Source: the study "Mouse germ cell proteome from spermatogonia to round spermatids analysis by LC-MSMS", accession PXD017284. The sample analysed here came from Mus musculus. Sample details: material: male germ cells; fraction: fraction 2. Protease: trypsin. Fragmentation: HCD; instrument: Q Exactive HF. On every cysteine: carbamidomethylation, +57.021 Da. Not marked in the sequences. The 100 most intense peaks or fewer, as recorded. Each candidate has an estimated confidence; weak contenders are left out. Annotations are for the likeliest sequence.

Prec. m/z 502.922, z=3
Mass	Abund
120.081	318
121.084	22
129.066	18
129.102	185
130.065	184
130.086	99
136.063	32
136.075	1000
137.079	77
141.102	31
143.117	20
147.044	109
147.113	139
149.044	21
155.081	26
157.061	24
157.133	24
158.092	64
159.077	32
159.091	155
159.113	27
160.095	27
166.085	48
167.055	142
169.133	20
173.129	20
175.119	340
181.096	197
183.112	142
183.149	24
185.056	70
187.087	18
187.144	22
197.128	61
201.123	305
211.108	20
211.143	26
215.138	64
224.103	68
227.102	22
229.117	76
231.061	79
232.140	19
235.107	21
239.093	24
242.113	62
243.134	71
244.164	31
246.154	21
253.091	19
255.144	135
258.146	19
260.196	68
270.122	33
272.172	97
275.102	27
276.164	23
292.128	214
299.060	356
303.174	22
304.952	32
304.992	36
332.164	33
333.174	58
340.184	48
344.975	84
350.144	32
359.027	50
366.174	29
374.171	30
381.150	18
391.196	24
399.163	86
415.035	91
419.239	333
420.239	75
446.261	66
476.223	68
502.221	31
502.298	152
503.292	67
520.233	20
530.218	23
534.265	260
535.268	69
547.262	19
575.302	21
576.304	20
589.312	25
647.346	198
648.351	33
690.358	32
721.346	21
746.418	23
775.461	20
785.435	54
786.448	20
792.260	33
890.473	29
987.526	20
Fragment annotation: immonium F 120.081, immonium F 13C 121.084, immonium Y 136.075, immonium Y 13C 137.079, PG internal 155.081, y1-NH3+ 158.092, y1+ 175.119, a2+ 201.123, b2-H2O+ 211.108, PGS-H2O internal 224.103, b2+ 229.117, PGS internal 242.113, y2-NH3+ 255.144, y2+ 272.172, YQ internal 292.128, b3-H2O+ 374.171, VYQ internal 391.196, y3+ 419.239, y3+ 13C 420.239, b4+ 520.233, y4+ 534.265, y4+ 13C 535.268, y5+ 647.346, y5+ 13C 648.351, y6+ 746.418, y8+ 890.473, y9+ 987.526
Candidate peptides:
* EVYQPGSVLDFPR (confidence 0.99)
Mods: none | Elemental formula: C69H103N17O21 | Theoretical neutral mass: 1505.7514 Da | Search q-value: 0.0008 | From protein: Guanine nucleotide-binding protein-like 1 (Gnl1, P36916) | Residues: 119-131 | Taxon: Mus musculus | Neutral mass: 1505.744 Da